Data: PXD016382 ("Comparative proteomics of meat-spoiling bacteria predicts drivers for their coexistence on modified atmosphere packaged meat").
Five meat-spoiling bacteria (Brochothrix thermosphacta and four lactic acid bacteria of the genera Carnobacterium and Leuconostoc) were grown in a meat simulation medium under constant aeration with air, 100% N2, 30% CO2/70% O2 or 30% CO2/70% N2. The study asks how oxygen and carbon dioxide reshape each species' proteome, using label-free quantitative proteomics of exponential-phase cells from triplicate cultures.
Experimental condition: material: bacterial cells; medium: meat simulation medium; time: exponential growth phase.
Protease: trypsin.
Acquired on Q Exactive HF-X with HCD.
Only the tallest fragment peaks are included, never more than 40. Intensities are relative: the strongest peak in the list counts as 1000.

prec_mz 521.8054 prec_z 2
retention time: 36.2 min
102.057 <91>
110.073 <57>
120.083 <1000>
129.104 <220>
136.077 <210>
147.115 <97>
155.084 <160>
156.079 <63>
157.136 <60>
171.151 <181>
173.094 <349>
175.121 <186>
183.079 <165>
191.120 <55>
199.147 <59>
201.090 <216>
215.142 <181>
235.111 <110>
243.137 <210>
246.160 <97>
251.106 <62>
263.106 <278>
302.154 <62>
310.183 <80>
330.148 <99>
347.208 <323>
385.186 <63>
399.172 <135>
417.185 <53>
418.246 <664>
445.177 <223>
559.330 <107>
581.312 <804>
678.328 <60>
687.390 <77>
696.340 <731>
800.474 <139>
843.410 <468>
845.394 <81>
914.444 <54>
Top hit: IEIQGNLQK
P(correct): 0.90
Modifications: none | Elemental formula: C45H79N13O15 | Monoisotopic mass: 1041.5819 Da | Mass error: +13.8 ppm | Bonds covered: 4 of 8 | Protein: Class I SAM-dependent methyltransferase (C122C_1184, A0A9Q3XVE5) | Position in protein: 68-76 | Protein's organism: Leuconostoc gasicomitatum | Measured neutral mass: 1041.596 Da | Residues whose order the peaks leave open: I1-E2, G5-Q8
Fragment matches: 147.115 = y1, 559.330 = y5, 687.390 = y6, 800.474 = y7, 243.137 = b2, 129.104 = y1-H2O, 215.142 = a2, 102.057 = immonium E
Apparently also in the isolation window: EAFDYATAR (2+, m/z 522.25): 175.121 = y1, 201.090 = b2, 246.160 = y2, 347.208 = y3, 418.246 = y4, 581.312 = y5, 696.340 = y6, 843.410 = y7, 914.444 = y8